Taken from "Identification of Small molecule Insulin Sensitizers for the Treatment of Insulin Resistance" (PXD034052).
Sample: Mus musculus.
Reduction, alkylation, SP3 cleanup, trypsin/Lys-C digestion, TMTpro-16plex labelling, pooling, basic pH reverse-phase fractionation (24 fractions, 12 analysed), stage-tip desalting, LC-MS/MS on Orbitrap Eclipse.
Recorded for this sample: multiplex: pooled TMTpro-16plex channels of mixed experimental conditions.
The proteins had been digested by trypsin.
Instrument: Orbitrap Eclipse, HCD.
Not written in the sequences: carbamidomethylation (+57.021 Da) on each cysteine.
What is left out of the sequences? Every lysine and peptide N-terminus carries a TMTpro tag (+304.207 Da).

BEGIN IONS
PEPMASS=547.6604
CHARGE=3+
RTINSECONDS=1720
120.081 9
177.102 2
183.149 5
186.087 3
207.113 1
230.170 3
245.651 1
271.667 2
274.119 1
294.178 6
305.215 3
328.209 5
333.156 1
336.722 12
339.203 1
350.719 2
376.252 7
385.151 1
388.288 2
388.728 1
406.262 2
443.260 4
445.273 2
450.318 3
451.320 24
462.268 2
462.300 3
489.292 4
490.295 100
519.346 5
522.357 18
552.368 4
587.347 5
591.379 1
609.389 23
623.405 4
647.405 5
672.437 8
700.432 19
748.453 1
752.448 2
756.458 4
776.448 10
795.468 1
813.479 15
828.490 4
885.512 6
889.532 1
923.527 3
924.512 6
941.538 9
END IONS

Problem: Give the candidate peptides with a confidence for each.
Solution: ANPIQGFSAK, probability 0.99

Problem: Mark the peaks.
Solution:
F immonium: 120.081
internal-QG: 186.087
intact tag: 305.215
internal-QGF: 333.156
internal-PIQ: 339.203
b1: 376.252
y1: 451.320
y6-H2O 2+: 462.268
a2: 462.300
b2: 490.295
y2: 522.357
b3: 587.347
y3-H2O: 591.379
y3: 609.389
a4: 672.437
b4: 700.432
y4: 756.458
y5-H2O: 795.468
y5: 813.479
b5: 828.490
b6: 885.512
y6-H2O: 923.527
y6-NH3: 924.512
y6: 941.538

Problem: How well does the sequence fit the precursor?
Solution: Theoretical m/z = 547.6587, thus error = +3.1 ppm.

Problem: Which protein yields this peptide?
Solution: Cytochrome c oxidase subunit 4 isoform 1, mitochondrial (Cox4i1, P19783), residues 150 to 159.